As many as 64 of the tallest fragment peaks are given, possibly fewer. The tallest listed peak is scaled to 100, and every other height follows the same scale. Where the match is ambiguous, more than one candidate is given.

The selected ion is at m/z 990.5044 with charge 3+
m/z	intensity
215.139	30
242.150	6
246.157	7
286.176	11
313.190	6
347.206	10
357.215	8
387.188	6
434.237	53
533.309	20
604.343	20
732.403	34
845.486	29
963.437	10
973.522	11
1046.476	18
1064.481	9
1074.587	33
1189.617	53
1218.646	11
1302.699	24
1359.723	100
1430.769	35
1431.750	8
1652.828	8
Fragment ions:
246.157 y2 +AR
347.206 y3 +T
434.237 y4 +S
533.309 y5 +V
604.343 y6 +A
732.403 y7 +Q
845.486 y8 +I
1074.587 y10 +TQ
1189.617 y11 +D
1302.699 y12 +I
1359.723 y13 +G
1430.769 y14 +A
215.139 b2 +TL
286.176 b3 +A
357.215 b4 +A
963.437 b10
1064.481 b11 +T
1046.476 b11-H2O
242.150 int(QI)
313.190 int(IQA)
387.188 int(GIDT)
Putative peptide: TLAATM[Oxidation]TDAATYGAALAGIDTQIQAVSTAR
Match confidence: near certain, 99%
Mods: oxidation on M6
Molecular formula: C125H209N35O46S
Monoisotopic mass: 2968.4812 Da
Mass error: +3.4 ppm
Cleavages seen: 17 of 29
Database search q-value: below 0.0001
Order not shown by the fragments: T1-L2, T5-A10, Y12-L16, T21-Q22, A29-R30

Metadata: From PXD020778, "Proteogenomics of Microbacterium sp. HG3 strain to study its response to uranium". Origin (species): Microbacterium sp. Conditions of this sample: strain: HG3. enzyme=trypsin. Mass spectrometer used: Q Exactive HF.